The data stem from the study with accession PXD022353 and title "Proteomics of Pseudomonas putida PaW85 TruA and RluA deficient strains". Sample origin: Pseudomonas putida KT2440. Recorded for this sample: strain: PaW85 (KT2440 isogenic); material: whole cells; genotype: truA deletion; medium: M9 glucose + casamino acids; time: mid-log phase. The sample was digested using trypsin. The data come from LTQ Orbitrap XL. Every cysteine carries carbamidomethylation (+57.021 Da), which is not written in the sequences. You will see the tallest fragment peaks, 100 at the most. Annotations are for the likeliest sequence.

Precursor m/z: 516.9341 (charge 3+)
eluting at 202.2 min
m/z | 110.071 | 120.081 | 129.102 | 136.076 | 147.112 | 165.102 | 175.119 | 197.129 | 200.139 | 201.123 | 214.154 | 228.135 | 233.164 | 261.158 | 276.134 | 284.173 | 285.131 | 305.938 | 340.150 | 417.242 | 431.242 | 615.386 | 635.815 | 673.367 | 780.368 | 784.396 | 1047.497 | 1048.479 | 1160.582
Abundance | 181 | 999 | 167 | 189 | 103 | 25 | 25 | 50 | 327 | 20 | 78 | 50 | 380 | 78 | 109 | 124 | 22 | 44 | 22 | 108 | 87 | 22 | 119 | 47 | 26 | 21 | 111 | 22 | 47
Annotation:
- 147.112: y_1
- 284.173: y_2
- 431.242: y_3
- 673.367: y_5
- 1047.497: y_8
- 1160.582: y_9
- 261.158: b_2
- 129.102: y_1-H2O
- 784.396: y_6-NH3
- 635.815: y_10-H2O²⁺
- 233.164: a_2
- 276.134: int. FQ
- 110.071: immonium H
- 120.081: immonium F
Hits:
#1 LFQIDMQEIFHK - confident
Molecular formula: C72H109N17O19S; Precursor mass error: -0.1 ppm; Matched intensity: 71%; Backbone bonds with an ion: 7 of 11; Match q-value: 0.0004; Protein match: Glycine-betaine dioxygenase subunit (gbcA, Q88R19); Organism: Pseudomonas putida; Order not shown by the fragments: L1-F2, D5-Q7, E8-I9